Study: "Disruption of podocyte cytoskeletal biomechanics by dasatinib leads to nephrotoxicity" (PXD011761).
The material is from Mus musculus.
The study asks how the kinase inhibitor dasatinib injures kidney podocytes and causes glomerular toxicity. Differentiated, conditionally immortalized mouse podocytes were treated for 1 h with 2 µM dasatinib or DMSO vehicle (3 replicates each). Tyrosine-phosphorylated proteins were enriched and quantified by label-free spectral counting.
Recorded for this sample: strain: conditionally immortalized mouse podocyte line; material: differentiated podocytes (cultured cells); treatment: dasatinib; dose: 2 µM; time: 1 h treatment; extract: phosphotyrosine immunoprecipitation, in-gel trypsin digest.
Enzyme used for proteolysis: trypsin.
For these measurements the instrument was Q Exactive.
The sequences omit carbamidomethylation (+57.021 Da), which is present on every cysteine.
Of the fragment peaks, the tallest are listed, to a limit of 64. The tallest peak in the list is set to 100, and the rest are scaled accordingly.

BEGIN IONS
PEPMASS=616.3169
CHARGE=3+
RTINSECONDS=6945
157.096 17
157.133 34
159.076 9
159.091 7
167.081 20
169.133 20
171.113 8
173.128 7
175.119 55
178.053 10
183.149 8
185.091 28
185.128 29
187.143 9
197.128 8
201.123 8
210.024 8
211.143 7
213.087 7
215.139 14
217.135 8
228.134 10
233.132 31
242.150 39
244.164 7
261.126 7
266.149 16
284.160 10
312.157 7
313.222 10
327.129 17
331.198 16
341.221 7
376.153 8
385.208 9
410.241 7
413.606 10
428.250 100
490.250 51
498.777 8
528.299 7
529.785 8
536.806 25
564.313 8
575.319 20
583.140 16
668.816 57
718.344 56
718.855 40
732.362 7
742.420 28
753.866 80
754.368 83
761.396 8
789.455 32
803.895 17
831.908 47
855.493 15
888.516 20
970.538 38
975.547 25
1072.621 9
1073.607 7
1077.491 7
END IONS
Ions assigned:
y1+ 175.12
y4+ 564.31
y8++ 490.25
y13++ 668.82
y14++ 718.34
y15++ 753.87
y17++ 831.91
b2+ 185.13
b3+ 242.15
b4+ 341.22
y9-NH3+ 1077.49
a2+ 157.13
a4+ 313.22
internal GV 157.10
internal LG 171.11
internal GVA 228.13
y15++ iso1 754.37
Ranking:
#1 ALGVAVGGGADGSRDELFR 0.90
PTMs: none; Monoisotopic mass: 1845.9333 Da; Share of listed intensity explained: 44%; Protein: Syntaxin-18 (Stx18, Q8VDS8); Taxon: Mus musculus; Observed mass: 1845.929 Da; Order not fixed by the main ion series: A1-L2, G7-D11, G12-D15, E16-F18